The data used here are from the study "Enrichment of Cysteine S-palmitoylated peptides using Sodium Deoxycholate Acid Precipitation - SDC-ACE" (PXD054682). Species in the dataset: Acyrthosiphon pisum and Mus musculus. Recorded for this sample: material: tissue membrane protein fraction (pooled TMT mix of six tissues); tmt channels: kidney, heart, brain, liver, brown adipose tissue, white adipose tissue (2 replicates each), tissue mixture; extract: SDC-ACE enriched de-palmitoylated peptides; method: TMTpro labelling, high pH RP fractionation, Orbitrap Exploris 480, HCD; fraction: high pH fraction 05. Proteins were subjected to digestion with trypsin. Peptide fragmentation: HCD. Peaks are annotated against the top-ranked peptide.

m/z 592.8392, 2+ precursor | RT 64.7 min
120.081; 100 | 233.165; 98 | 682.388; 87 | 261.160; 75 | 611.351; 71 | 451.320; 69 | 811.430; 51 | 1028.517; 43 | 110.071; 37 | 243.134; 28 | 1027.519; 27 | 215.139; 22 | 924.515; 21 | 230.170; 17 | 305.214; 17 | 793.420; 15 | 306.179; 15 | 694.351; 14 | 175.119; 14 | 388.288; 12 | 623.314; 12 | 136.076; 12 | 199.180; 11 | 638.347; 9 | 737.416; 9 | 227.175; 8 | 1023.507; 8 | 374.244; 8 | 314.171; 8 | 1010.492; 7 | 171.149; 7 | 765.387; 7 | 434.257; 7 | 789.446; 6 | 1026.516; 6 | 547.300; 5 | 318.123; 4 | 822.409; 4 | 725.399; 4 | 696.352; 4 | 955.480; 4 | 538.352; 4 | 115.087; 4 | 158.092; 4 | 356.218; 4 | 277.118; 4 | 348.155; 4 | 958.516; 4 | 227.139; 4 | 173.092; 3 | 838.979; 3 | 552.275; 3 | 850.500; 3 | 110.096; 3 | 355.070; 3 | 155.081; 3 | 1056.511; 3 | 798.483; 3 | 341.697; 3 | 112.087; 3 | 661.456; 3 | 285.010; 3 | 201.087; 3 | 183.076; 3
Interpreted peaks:
* 451.320 = y1 +K[+304.2071]
* 611.351 = y2 +C[+57.0215]
* 682.388 = y3 +A
* 811.430 = y4 +E
* 924.515 = y5 +I
* 261.160 = b2 +FL
* 374.244 = b3 +I
* 793.420 = y4-H2O
* 233.165 = a2
* 173.092 = int EA-CO
* 183.076 = int EA-H2O
* 199.180 = int LI-CO
* 201.087 = int EA
* 215.139 = int IE-CO
* 227.175 = int LI
* 243.134 = int IE
* 314.171 = int IEA
* 356.218 = int LIE
* 120.081 = F immonium
* 305.214 = tag ion
Possible sequences:
* FLIEAC[+57.0215]K[+304.2071] [toss-up]
* FLLEAC[+57.0215]K[+304.2071] [toss-up]
I/L variants: identical fragment masses.